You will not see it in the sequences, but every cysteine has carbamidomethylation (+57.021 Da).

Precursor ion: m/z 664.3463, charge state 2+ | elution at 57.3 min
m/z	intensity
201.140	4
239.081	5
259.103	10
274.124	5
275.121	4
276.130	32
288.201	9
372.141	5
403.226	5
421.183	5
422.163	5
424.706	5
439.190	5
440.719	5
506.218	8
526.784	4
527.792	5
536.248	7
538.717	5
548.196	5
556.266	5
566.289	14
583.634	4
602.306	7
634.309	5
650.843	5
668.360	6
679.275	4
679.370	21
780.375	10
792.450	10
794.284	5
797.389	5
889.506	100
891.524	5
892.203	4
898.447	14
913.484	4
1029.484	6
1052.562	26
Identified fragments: y7 = 889.51, b2 = 276.13, y8 = 1052.56, y5 = 679.37, y4 = 566.29, b2-NH3 = 259.10, y6 = 792.45, y2 = 288.20, b4 = 536.25, b3-H2O = 421.18, b3 = 439.19, y3 = 403.23, b3-NH3 = 422.16, y8²⁺ = 526.78
First choice: FQYPIIYDIR (99%)
Formula: C65H94N14O16
Calculated mass: 1326.6972 Da
Explained intensity: 63%
Bond coverage: 7 of 9
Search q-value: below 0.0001
Neutral mass: 1326.678 Da
Residues the ladder does not order: F1-Q2, I9-R10

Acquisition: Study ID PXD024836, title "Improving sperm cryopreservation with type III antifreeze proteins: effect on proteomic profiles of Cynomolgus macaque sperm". Proteins were cut into peptides with trypsin. Spectrometer: timsTOF Pro.